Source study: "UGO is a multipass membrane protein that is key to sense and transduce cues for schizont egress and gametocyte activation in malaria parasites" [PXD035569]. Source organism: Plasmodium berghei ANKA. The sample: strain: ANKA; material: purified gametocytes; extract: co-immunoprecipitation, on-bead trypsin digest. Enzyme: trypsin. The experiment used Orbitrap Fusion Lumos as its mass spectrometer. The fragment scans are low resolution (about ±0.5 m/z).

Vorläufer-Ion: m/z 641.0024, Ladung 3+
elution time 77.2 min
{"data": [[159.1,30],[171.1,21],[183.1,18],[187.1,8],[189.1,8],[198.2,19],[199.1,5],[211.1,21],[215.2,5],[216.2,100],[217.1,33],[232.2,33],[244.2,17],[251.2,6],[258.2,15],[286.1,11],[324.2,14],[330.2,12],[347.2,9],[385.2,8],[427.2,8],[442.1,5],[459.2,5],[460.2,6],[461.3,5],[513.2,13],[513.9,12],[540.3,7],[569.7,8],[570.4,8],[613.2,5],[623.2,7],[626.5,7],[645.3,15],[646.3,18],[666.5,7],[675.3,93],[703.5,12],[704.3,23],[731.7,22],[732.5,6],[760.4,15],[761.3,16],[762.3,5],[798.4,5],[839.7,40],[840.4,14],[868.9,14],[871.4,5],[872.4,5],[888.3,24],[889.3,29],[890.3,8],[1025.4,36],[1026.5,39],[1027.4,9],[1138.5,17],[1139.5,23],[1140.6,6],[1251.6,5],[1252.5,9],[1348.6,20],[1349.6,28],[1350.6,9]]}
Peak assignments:
ion	m/z
y2 +GR	232.2
y4 +LN	459.2
y5 +W	645.3
y6 +D	760.4
y7 +Q	888.3
y8 +H	1025.4
y8++	513.2
y9 +L	1138.5
y9++	569.7
y10 +I	1251.6
y10++	626.5
y11 +P	1348.6
y11++	675.3
y14++ +SEL	839.7
y15++ +V	889.3
b2 +(+57.02)-SV	244.2
b4 +SE	460.2
y2-NH3	215.2
y7-NH3	871.4
a2	216.2
y12++ or b12++	731.7
Imm-W	159.1
Leading candidate: (+57.02)-SVSELPILHQDWLNGR (75%) or SVSE(+57.02)LPILHQDWLNGR (5%)
Measured neutral mass: 1919.985 Da